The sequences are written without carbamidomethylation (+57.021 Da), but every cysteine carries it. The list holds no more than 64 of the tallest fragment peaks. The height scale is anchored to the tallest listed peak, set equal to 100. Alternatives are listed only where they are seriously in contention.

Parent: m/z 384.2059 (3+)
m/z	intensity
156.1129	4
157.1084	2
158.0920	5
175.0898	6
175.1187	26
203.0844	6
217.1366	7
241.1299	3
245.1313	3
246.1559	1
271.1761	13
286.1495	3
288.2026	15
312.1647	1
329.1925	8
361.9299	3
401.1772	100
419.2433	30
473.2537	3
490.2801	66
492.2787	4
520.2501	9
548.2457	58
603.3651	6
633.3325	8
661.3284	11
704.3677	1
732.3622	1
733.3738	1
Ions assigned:
y1-H2O 157.1084
y1-NH3 158.0920
int AM-CO 175.0898
y1 175.1187
int AM 203.0844
int ML-CO 217.1366
int ML 245.1313
y2-NH3 271.1761
b2 286.1495
y2 288.2026
b3 401.1772
y3 419.2433
y4-NH3 473.2537
y4 490.2801
a4 520.2501
b4 548.2457
y5 603.3651
a5 633.3325
b5 661.3284
a6 704.3677
b6 732.3622
Peptide matches:
1. REDFLAMLR, 99%
PTMs: none | Formula: C50H83N15O14S | Calculated mass: 1149.5965 Da | Precursor error: -0.5 ppm | Matched intensity: 94% | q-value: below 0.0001 | Organism: Ruegeria pomeroyi

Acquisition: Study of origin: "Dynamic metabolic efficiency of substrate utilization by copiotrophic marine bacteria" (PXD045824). Organisms in this study: Alteromonas macleodii and Ruegeria pomeroyi DSS-3. Sample details: strain: DSS-3; material: cells; medium: acetate. Digestion of the proteins employed trypsin. Run on Orbitrap Fusion.